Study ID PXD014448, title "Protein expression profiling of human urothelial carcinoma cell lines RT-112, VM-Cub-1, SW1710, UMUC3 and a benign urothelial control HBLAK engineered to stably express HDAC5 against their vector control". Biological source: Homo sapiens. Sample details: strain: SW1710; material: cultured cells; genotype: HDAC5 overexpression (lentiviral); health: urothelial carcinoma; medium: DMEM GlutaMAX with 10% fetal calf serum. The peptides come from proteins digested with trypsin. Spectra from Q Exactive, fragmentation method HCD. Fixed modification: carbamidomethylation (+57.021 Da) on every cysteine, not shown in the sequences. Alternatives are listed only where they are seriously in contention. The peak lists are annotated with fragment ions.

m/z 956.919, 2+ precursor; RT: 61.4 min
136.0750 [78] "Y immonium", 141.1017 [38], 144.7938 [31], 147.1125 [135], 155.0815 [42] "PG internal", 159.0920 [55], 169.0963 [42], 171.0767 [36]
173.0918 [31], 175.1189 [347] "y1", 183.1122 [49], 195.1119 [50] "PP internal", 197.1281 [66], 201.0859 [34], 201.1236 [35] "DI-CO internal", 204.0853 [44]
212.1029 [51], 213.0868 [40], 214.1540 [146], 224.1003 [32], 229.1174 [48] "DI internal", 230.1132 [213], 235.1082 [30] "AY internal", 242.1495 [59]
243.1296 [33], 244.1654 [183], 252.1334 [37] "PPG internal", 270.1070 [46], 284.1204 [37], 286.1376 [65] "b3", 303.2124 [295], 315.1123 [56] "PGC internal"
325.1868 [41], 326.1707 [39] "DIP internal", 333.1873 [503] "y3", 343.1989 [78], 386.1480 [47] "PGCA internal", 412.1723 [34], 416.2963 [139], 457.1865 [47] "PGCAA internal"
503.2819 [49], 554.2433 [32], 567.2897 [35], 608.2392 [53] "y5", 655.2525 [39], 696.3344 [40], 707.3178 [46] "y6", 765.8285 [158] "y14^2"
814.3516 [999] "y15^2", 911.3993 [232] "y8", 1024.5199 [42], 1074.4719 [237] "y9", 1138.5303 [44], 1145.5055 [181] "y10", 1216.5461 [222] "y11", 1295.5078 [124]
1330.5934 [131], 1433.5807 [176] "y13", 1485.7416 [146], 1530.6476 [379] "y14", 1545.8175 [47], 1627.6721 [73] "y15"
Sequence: GDIPPGCAAYGFVCDGTR
Chance of being right: 0.99
Could also be: none
Elemental formula: C81H121N23O27S2 | Theoretical neutral mass: 1911.8244 Da | Intensity explained: 61% | Cleavages seen: 11 of 17 | Species: Homo sapiens | Measured neutral mass: 1911.823 Da